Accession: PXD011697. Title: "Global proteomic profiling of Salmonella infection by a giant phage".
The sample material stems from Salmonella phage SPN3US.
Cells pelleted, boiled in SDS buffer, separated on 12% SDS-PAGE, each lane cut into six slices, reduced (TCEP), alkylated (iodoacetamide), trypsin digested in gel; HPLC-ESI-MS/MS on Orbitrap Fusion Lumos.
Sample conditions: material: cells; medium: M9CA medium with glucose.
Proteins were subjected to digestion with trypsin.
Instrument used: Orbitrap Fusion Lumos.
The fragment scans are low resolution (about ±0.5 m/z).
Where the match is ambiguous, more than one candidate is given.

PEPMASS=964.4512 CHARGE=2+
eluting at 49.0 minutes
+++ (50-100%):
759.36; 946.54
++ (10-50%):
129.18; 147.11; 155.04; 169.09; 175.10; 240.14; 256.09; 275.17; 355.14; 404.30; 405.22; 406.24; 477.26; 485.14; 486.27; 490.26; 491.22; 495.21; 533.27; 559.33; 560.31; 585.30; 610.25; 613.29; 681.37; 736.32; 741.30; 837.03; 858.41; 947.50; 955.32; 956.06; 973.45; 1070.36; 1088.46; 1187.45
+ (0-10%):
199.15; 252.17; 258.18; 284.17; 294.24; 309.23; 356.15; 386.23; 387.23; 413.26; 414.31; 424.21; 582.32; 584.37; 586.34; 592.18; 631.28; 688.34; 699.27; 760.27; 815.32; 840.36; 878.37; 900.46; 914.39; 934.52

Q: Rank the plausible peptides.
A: {"PGTPAADMVDDVPEEEKK": "99%"}

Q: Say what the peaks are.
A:
- y1, 147.11
- b2, 155.04
- b3, 256.09
- y2-NH3, 258.18
- y2, 275.17
- y3-H2O, 386.23
- y3, 404.30
- b5, 424.21
- b6-H2O, 477.26
- b6, 495.21
- y4, 533.27
- a7, 582.32
- b7-H2O, 592.18
- b7, 610.25
- b8, 741.30
- y6, 759.36
- y6 13C, 760.27
- y15++, 837.03
- b9, 840.36
- y7, 858.41
- y8, 973.45
- b11, 1070.36
- y9, 1088.46
- y10, 1187.45

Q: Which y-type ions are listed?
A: y1, y2, y3, y4, y6, y7, y8, y9, y10 and y15.

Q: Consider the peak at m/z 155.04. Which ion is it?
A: m/z 155.04 is assigned as b2, that is, the first 2 residues (PG), charge 1+.

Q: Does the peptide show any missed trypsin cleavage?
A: Yes, 1; the enzyme did not cut after K17.

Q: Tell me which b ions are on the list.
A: b2, b3, b5, b6, b7, b8, b9 and b11.